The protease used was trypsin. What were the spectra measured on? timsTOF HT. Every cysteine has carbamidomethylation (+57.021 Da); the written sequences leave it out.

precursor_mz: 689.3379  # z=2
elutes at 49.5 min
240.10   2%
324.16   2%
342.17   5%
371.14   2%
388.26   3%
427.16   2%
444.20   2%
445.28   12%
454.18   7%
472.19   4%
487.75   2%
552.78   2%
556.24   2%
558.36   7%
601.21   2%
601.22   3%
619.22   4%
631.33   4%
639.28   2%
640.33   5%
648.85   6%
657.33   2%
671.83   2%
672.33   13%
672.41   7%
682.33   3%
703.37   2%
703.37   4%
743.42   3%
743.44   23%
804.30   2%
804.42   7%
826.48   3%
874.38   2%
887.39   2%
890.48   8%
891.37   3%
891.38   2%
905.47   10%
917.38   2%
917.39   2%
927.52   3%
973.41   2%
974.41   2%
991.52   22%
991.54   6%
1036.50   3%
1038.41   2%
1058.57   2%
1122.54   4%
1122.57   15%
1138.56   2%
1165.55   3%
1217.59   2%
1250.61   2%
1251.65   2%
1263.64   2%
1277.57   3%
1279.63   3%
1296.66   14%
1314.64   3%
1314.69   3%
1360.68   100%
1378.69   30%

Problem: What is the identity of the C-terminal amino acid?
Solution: Residue: lysine (K).

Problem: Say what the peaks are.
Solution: b2 (240.10) | y4 (388.26) | y5 (445.28) | y10-NH3^2+ (487.75) | y6 (558.36) | y7 (672.41) | y8 (743.44) | y9-CH4SO (826.48) | y9 (890.48) | y10-CH4SO (927.52) | y10 (991.52) | y11 (1138.56)

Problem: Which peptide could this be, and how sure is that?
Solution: (-17.03)-QQM(+15.99)TM(+15.99)ANIGAGLK
Assignment confidence: high

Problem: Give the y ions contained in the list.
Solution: y4, y5, y6, y7, y8, y9, y10 and y11.